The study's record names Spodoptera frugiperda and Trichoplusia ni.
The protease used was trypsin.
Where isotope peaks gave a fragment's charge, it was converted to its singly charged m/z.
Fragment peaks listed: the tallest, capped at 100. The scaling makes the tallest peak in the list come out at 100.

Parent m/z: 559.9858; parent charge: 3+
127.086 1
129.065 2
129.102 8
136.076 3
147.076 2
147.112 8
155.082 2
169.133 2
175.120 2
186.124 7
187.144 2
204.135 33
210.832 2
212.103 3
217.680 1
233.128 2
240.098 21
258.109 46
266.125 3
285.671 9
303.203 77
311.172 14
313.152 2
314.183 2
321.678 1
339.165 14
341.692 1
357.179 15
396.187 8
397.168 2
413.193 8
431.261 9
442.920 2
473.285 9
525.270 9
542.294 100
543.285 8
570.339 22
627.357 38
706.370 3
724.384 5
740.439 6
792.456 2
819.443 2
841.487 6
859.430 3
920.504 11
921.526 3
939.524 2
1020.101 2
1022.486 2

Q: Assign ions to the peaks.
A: 175.120: y1, 473.285: y5, 570.339: y6, 285.671: y6²⁺, 627.357: y7, 314.183: y7²⁺, 740.439: y8, 841.487: y9, 129.065: b2, 266.125: b3, 413.193: b4, 724.384: b7, 706.370: b7-H2O, 819.443: b8-H2O, 920.504: b9-H2O, 212.103: internal GPG

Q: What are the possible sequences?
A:
1) GAHFPLTLTLGPGGALR	secure, 99%

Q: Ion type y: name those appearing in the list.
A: y1, y5, y6, y7, y8 and y9.

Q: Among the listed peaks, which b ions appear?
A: b2, b3, b4 and b7.

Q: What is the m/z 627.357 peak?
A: The peak at m/z 627.357 belongs to y7, i.e. the last 7 residues (GPGGALR), charge 1+.

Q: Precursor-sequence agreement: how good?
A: Against the calculated m/z of 559.9860, the error is -0.4 ppm.